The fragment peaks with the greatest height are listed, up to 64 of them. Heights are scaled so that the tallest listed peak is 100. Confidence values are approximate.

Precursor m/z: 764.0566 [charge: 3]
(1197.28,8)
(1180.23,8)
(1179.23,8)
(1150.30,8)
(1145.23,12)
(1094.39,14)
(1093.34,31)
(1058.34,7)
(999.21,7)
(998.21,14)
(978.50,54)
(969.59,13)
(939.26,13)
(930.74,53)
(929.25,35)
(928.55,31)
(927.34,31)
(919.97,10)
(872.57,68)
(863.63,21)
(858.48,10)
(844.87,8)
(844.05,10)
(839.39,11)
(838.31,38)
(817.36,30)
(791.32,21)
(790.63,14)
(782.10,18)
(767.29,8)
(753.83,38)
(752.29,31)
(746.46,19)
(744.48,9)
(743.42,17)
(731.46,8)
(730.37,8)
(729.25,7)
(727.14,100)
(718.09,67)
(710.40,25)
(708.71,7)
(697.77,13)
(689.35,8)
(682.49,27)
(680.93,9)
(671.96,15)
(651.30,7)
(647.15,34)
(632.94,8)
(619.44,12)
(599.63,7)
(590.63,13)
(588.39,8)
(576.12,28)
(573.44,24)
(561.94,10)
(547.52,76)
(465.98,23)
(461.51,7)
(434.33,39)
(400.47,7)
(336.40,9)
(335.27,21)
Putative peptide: [+229.1629]-MNLTQLYGSNTAGYIVC[+57.0215]R
How sure: confident, 99%
Also possible: n/a
PTMs: a TMT 6/10/11-plex tag on the N-terminus and carbamidomethylation on C17; Error: +1.4 ppm; Matched intensity: 56%; Bonds covered: 12 of 17; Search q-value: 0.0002; Measured neutral mass: 2289.148 Da
Labelled peaks: 727.14 b11^2, 547.52 y4, 872.57 b14^2, 718.09 b11-H2O^2, 978.50 b16^2, 930.74 b6, 434.33 y3, 838.31 y7, 929.25 b15^2, 817.36 b5, 710.40 y5, 335.27 y2, 791.32 b13^2, 863.63 b14-H2O^2, 782.10 b13-H2O^2, 969.59 b16-H2O^2, 619.44 b9^2, 839.39 y7 13C, 561.94 y10-H2O^2, 680.93 y12^2, 588.39 b3, 767.29 y6, 689.35 b4, 599.63 y11^2

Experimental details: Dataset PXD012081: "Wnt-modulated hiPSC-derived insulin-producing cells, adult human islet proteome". Species: Homo sapiens. Conditions of this sample: run type: fraction series; material: hiPSC-derived pancreatic endocrine cells and adult pancreatic islets (mixed in TMT pool); extract: basic pH reversed-phase peptide fraction. Protease used: trypsin. Instrument used: Orbitrap Fusion. Fragmentation used: CID. The fragment scans are low resolution (about ±0.5 m/z).